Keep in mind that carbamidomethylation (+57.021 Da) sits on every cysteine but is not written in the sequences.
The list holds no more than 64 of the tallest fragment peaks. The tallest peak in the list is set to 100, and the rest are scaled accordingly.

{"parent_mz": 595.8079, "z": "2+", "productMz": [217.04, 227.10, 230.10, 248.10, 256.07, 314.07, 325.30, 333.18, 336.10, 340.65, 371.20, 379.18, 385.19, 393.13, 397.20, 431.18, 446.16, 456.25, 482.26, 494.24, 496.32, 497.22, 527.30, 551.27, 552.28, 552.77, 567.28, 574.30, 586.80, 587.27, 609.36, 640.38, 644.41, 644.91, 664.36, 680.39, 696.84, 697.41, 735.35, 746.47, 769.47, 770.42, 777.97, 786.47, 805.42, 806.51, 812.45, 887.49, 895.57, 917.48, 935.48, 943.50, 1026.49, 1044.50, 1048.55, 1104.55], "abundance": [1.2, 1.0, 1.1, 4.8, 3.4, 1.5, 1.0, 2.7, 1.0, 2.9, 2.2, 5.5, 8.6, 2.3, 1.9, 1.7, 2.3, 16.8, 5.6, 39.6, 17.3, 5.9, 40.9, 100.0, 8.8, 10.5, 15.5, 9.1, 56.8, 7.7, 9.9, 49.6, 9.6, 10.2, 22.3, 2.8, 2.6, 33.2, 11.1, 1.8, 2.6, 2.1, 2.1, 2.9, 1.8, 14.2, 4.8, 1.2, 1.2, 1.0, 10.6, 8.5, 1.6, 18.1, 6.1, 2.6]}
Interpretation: [Carbamyl]-VLEAALGDMTK
Match probability: 90%
Alternatives: nothing close
PTMs: carbamylation on the N-terminus
Calculated monoisotopic mass: 1189.6013 Da
Intensity explained: 76%
From protein: Large ribosomal subunit protein uL5 (rplE, A0A1E7YQZ6)
Position in protein: 50-60
Species: Acidithiobacillus caldus
Order taken from the database: none
Fragment assignments: 248.10 (y2) | 256.07 (b2) | 379.18 (y3) | 385.19 (b3) | 456.25 (b4) | 494.24 (y4) | 527.30 (b5) | 551.27 (y5) | 552.28 (y5+i) | 586.80 (parent-H2O^2) | 640.38 (b6) | 664.36 (y6) | 680.39 (b7-NH3) | 697.41 (b7) | 735.35 (y7) | 806.51 (y8) | 812.45 (b8) | 917.48 (y9-H2O) | 935.48 (y9) | 943.50 (b9) | 1026.49 (b10-H2O) | 1044.50 (b10) | 1048.55 (y10)

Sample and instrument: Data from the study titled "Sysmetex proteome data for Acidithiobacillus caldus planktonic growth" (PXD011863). The sample is from Acidithiobacillus caldus. Part of a biomining project studying planktonic and mineral-attached (biofilm) cells of acidophilic bacteria during chalcopyrite bioleaching, alone or in combinations and inoculation orders. This dataset holds proteomes of planktonic Acidithiobacillus caldus cells. Conditions of this sample: material: planktonic cells. The enzyme used for digestion was trypsin. Acquisition was done on LTQ Orbitrap Elite. Fragment m/z values are accurate only to about 0.5.